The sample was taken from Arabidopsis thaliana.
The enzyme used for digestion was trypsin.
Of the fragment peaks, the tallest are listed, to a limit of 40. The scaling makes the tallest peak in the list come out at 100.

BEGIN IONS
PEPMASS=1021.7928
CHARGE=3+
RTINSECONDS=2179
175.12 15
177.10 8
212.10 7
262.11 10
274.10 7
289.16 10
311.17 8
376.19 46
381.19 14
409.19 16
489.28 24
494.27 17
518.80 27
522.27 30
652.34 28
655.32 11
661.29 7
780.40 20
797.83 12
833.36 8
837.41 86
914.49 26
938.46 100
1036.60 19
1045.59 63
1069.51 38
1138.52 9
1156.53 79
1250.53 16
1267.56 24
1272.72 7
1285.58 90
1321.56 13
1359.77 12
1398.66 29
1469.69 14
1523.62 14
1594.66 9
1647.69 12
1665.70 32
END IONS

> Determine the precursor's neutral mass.
Multiplying (m/z − 1.00728) by 3 gives a neutral mass of 3062.357 Da.

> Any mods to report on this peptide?
None.

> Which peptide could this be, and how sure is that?
GFGFISYDSFEASDAAIESMTGQYLSNR, probability 99%

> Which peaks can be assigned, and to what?
175.12	y1
177.10	a2
262.11	b3
274.10	int ASD
289.16	y2
376.19	y3
381.19	a4
409.19	b4
489.28	y4
494.27	a5
522.27	b5
652.34	y5
780.40	y6
837.41	y7
938.46	y8
1069.51	y9
1138.52	y10-H2O
1156.53	y10
1250.53	b11
1267.56	y11-H2O
1285.58	y11
1321.56	b12
1398.66	y12
1469.69	y13
1523.62	b14
1594.66	b15
1647.69	b16-H2O
1665.70	b16

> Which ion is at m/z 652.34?
m/z 652.34 is assigned as y5, that is, the last 5 residues (YLSNR), charge 1+.

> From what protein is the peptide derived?
Splicing factor 3B subunit 4 (AT9943_LOCUS7050, A0A7G2E980), residues 539 to 566; it is shared, with other genes numbering 3.

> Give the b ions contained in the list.
b3, b4, b5, b11, b12, b14, b15 and b16.

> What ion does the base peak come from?
The m/z 938.46 peak is y8, meaning the last 8 residues (TGQYLSNR), charge 1+.